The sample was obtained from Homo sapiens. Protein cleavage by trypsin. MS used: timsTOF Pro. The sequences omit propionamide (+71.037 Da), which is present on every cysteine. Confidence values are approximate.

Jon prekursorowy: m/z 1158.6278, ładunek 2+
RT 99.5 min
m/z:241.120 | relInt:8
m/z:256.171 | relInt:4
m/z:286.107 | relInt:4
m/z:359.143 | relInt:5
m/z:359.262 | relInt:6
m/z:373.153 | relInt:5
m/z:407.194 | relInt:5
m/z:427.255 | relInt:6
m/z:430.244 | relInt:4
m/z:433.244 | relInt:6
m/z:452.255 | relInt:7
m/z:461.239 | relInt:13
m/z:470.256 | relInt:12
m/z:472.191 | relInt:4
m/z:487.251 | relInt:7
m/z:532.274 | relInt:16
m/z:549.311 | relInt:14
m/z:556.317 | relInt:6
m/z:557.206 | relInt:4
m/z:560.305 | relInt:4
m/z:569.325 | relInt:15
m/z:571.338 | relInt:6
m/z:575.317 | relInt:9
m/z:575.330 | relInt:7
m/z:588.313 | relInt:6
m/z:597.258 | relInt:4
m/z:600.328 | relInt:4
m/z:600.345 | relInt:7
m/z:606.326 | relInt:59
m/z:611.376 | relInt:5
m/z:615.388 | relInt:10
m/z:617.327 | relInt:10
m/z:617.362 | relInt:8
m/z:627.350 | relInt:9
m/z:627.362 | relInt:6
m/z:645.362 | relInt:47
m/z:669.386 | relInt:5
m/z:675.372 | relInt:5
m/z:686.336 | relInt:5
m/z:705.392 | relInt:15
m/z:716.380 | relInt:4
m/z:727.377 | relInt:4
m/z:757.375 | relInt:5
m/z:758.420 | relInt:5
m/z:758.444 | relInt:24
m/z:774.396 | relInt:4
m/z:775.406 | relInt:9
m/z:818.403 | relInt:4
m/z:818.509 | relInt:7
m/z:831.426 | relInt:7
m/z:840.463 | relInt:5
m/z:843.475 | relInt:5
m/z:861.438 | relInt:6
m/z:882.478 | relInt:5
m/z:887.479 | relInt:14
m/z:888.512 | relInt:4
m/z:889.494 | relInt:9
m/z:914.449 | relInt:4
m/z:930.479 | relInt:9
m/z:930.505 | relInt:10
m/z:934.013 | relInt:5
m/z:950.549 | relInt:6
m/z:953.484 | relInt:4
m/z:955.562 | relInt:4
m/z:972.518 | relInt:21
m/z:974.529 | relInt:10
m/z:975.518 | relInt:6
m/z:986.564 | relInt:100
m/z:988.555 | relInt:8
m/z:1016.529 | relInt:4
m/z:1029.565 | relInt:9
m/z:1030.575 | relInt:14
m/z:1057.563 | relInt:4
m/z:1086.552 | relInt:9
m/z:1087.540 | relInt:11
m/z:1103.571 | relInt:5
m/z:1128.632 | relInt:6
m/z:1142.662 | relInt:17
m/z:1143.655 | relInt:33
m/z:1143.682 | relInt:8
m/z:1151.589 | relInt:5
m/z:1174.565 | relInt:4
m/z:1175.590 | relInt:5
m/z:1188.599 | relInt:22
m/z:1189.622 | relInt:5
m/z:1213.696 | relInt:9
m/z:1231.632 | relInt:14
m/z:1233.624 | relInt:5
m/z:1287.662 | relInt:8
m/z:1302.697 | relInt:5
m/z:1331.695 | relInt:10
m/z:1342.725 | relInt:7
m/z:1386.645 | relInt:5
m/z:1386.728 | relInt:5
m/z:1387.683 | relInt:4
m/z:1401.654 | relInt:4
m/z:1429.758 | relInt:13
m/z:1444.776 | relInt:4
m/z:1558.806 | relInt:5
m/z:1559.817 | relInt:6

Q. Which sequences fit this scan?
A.
#1 FAELLALESEAGVPALVGPSAFK - 99%

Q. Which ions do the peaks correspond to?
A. 986.564 y10+ | 606.326 y6+ | 645.362 b6+ | 758.444 b7+ | 1142.662 y12+ | 532.274 y5-NH3+ | 705.392 y7+ | 887.479 b8+ | 1231.632 b12+ | 549.311 y5+ | 461.239 b4+ | 1429.758 y15+ | 974.529 b9+ | 1213.696 y13+ | 627.350 b6-H2O+ | 617.362 a6+ | 452.255 y4+ | 1342.725 y14+ | 1559.817 y16+ iso1 | 588.313 y6-H2O+ | 433.244 a4+ | 427.255 internal AELL | 556.317 b5-H2O+ | 1558.806 y16+ | 1103.571 b10+
Apparently also in the isolation window: DIALGVFDVVVTDPSCPASVLK (2+, m/z 1158.62): 831.426 b8+ | 972.518 y9+ | 1029.565 b10+ | 1087.540 y10+ | 1128.632 b11+ | 1188.599 y11+ | 1287.662 y12+ | 1386.728 y13+